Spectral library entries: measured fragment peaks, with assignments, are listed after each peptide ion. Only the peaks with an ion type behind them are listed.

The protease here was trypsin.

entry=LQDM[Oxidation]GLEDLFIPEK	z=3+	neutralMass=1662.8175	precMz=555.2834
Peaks
102.055|16.2 [imm. E]
120.081|46.6 [imm. F]
129.101|24.0 [y1-H2O]
147.113|20.1 [y1]
242.150|6.8 [b2]
258.145|6.0 [y2-H2O]
276.156|5.8 [y2]
320.091|5.0 [int(DM[Oxidation]G)]
355.194|3.5 [y3-H2O]
357.178|5.4 [b3]
373.209|100.0 [y3]
376.185|4.3 [int(DLF)]
433.176|5.3 [int(DM[Oxidation]GL)]
486.295|18.8 [y4]
561.231|22.1 [b5]
633.361|21.2 [y5]
674.314|10.2 [b6]
861.475|9.8 [y7]
918.385|15.2 [b8]
//
Certainty: 0.90

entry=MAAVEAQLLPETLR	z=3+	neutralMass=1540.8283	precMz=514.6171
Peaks
101.071|7.4 [imm. Q]
104.053|3.6 [imm. M]
203.085|3.6 [b2]
242.151|2.3 [int(AAV)]
274.123|7.9 [b3]
300.155|4.4 [int(AVE)]
308.177|16.3 [y5++]
345.195|2.4 [a4]
371.191|3.6 [int(AAVE)]
373.190|4.3 [b4]
389.251|8.1 [y3]
442.233|4.1 [int(EAQL)]
502.235|8.7 [b5]
518.292|6.1 [y4]
573.272|7.0 [b6]
615.346|100.0 [y5]
701.327|10.2 [b7]
728.432|12.0 [y6]
//
Certainty: 0.99

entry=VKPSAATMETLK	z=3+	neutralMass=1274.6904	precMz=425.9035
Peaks
102.055|5.5 [imm. E]
104.053|12.4 [imm. M]
129.102|100.0 [y1-H2O]
147.113|21.4 [y1]
256.130|10.0 [int(PSA)]
260.192|10.9 [y2]
327.168|10.9 [int(PSAA)]
362.141|9.2 [int(TME)]
384.228|3.6 [int(KPSA)]
466.268|3.5 [b5-NH3]
472.278|11.2 [y4-H2O]
490.288|23.8 [y4]
554.332|4.8 [b6]
603.317|2.5 [y5-H2O]
621.328|32.8 [y5]
637.366|2.6 [b7-H2O]
655.380|3.6 [b7]
704.362|3.5 [y6-H2O]
722.375|23.0 [y6]
775.403|5.7 [y7-H2O]
793.416|4.7 [y7]
846.440|8.1 [y8-H2O]
864.453|2.8 [y8]
915.458|2.7 [b9]
933.472|17.7 [y9-H2O]
951.488|5.4 [y9]
1030.529|8.9 [y10-H2O]
//
Certainty: 0.99